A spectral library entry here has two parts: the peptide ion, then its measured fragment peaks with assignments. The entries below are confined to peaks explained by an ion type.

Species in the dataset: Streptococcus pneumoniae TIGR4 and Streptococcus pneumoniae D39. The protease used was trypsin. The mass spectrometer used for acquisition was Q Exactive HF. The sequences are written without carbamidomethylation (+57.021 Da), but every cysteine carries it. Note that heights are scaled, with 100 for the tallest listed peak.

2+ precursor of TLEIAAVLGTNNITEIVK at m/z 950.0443
147.110 17 y1
187.144 73 a2
197.128 25 b2-H2O
215.138 84 b2
243.131 26 int(LE)
246.179 18 y2
344.182 100 b3
439.252 18 b4-H2O
488.297 21 y4
510.296 22 b5-H2O
528.306 19 b5
571.336 16 y5-H2O
581.326 30 b6-H2O
589.349 37 y5
599.335 25 b6
930.520 27 y8
1031.564 34 y9
1088.597 87 y10
1201.677 71 y11
1300.747 31 y12
P(correct): 0.99

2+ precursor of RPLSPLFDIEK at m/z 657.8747
102.056 8 E immonium
120.081 27 F immonium
130.087 27 y1-NH3
147.112 39 y1
201.123 12 int(LS)
258.149 32 y2-H2O
263.103 9 int(FD)
276.159 27 y2
389.237 16 y3
454.276 9 b4
473.238 9 int(PLFD)
664.411 25 b6
811.482 9 b7
926.513 100 b8
1039.600 8 b9
P(correct): 0.99